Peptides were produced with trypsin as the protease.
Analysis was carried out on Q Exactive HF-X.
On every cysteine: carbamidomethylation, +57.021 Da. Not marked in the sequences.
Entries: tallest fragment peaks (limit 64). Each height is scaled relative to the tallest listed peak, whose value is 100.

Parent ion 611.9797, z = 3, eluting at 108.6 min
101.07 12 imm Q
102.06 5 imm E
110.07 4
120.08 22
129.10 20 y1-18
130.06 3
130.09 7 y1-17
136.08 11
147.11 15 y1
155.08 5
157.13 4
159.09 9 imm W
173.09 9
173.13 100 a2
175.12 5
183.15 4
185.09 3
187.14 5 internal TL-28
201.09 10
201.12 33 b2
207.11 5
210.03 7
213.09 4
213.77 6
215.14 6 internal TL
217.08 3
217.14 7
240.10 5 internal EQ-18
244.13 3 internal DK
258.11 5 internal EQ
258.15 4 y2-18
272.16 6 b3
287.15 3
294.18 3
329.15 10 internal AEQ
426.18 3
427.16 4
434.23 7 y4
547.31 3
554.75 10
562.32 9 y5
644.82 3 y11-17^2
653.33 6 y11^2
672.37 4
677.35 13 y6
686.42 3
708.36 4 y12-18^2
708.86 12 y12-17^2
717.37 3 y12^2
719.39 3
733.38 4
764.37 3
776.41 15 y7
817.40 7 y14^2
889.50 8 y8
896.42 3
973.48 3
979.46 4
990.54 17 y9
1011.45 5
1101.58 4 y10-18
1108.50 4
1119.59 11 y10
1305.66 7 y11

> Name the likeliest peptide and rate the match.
{"SLAEQWETLVDKSAEK": "99%"}

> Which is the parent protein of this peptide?
SH3 domain-containing protein (DPMN_194384, A0A9D3XYY4, Dreissena polymorpha), residues 1286 to 1301 (other genes whose proteins hold it: 1).

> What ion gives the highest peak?
You are looking at a2 at m/z 173.13, which corresponds to the first 2 residues (SL), charge 1+, minus CO.

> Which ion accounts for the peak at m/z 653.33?
At m/z 653.33 the ion is y11^2, which denotes the last 11 residues (WETLVDKSAEK), charge 2+.

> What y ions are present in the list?
y1, y4, y5, y6, y7, y8, y9, y10, y11, y12 and y14.